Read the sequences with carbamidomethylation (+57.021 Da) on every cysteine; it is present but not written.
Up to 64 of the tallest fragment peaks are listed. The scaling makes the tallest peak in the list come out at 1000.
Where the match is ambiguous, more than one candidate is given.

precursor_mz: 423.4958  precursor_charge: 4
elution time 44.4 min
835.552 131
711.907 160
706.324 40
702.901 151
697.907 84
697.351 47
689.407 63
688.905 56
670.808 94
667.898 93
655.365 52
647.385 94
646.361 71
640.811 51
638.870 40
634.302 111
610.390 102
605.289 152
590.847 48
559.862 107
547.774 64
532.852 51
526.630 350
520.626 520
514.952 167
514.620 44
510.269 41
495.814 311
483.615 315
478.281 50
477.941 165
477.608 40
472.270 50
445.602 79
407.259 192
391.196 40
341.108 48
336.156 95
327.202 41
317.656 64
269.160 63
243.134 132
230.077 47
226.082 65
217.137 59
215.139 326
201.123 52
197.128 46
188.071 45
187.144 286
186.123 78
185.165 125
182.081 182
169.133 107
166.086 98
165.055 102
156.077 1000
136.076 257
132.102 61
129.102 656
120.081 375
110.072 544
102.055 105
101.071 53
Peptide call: LENDTKGKVRLPALH
ID confidence: confident, 99%
Modifications: none
Elemental formula: C74H127N23O22
Calculated mass: 1689.9526 Da
Share of listed intensity explained: 45%
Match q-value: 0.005
Peptide ends: one end was not made by the enzyme
Order taken from the database: G7-A13
Fragment annotation: 156.077 y1 | 110.072 Imm-H | 526.630 y14^3+ | 215.139 a2 | 483.615 y13^3+ | 495.814 y9^2+ | 407.259 y11^3+ | 711.907 b13^2+ | 702.901 b13-H2O^2+ | 243.134 b2 | 559.862 y10^2+ | 102.055 Imm-E | 610.390 y11^2+ | 667.898 y12^2+ | 445.602 y12^3+ | 186.123 internal KG | 269.160 y2 | 689.407 y6-NH3 | 230.077 internal ND

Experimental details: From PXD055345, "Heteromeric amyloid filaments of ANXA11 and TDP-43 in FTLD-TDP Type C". organism=Homo sapiens. Cleavage enzyme: chymotrypsin. The measurements used Q Exactive Plus as the mass spectrometer and HCD for fragmentation.